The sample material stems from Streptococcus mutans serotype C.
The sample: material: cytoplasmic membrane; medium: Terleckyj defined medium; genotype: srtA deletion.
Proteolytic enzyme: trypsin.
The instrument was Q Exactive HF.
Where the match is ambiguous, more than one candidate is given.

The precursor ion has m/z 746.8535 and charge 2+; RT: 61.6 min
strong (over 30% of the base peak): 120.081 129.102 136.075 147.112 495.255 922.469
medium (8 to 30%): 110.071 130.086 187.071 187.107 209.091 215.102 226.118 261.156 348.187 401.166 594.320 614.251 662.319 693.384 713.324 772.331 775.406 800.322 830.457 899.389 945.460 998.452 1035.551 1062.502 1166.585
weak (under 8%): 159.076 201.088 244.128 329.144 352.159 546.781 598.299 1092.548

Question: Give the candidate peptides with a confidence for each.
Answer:
  ADVDFDHVVFSNK (confidence 99%)

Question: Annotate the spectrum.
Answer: 129.102 y1-18 | 147.112 y1 | 120.081 F immonium | 495.255 y4 | 594.320 y5 | 261.156 y2 | 899.389 b8 | 187.071 b2 | 800.322 b7 | 348.187 y3 | 130.086 y1-17 | 110.071 H immonium | 693.384 y6 | 401.166 b4 | 830.457 y7 | 215.102 int. DV | 998.452 b9 | 187.107 int. DV-28 | 1092.548 y9 | 244.128 y2-17 | 352.159 int. DHV | 546.781 y9^2+ | 159.076 a2

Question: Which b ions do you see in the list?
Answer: b2, b4, b7, b8 and b9.

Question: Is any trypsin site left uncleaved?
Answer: No missed cleavages.

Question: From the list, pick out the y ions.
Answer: y1, y2, y3, y4, y5, y6, y7 and y9.

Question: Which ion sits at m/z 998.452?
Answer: The ion b9 accounts for m/z 998.452: the first 9 residues (ADVDFDHVV), charge 1+.